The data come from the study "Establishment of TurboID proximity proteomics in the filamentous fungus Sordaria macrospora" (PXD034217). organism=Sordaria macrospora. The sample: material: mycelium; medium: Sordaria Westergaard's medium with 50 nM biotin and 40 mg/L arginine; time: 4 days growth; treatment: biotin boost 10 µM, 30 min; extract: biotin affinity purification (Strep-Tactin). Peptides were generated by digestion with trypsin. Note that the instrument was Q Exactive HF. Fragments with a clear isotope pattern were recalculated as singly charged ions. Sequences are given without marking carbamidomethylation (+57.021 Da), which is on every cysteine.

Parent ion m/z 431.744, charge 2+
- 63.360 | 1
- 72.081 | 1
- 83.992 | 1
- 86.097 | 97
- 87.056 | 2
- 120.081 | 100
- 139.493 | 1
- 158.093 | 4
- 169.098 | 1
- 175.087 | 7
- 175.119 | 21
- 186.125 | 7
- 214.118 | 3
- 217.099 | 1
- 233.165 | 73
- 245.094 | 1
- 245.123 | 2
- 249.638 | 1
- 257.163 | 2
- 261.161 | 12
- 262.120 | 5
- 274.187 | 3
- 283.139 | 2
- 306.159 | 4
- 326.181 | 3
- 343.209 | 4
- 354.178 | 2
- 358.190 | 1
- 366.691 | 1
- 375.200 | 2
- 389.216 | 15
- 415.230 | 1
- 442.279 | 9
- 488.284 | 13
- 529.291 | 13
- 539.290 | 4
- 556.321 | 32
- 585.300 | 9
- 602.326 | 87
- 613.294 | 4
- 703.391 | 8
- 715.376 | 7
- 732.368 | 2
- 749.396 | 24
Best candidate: LFNVS(+27.99)VR
P(correct): 0.90
Intensity explained: 81%
Backbone bonds with an ion: 6 of 6
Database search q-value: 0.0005
Protein match: Uncharacterized protein (SMACR_01282, A0A8S8ZXI4)
Position in protein: 578-584
Peaks accounted for: 72.081 imm(V) | 86.097 imm(L/I) | 87.056 imm(N) | 120.081 imm(F) | 158.093 y1-NH3 | 175.119 y1 | 186.125 internal NV-CO | 214.118 internal NV | 233.165 a2 | 257.163 y2-NH3 | 261.161 b2 | 262.120 internal FN | 274.187 y2 | 366.691 y6-NH3^2+ | 375.200 b3 | 389.216 y3 | 488.284 y4 | 585.300 y5-NH3 | 602.326 y5 | 732.368 y6-NH3 | 749.396 y6